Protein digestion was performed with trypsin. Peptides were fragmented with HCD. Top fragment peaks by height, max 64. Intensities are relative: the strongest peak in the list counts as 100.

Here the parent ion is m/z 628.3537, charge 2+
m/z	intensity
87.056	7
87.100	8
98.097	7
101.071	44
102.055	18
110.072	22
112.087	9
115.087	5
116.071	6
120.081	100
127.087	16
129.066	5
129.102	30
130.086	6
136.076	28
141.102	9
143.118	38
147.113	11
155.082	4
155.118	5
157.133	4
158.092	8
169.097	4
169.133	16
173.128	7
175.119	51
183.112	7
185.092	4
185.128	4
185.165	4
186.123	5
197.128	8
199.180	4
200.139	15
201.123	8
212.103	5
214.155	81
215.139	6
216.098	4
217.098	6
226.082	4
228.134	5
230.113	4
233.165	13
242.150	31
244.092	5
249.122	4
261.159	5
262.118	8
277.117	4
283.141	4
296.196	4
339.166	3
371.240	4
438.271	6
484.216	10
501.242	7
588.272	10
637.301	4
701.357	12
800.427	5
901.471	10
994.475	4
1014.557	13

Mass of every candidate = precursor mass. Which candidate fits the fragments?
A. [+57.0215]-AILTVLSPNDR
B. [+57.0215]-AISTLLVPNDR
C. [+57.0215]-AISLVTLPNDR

A fits best. The b and y ion matches total 9 for A, 5 for B and 5 for C.

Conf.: fairly high
Peak assignments: 87.056 Imm-N, 101.071 a1, 112.087 Imm-R-NH3, 129.066 b1, 158.092 y1-NH3, 175.119 y1, 214.155 a2, 242.150 b2, 438.271 b4-H2O, 484.216 y4-NH3, 501.242 y4, 588.272 y5, 701.357 y6, 800.427 y7, 901.471 y8, 1014.557 y9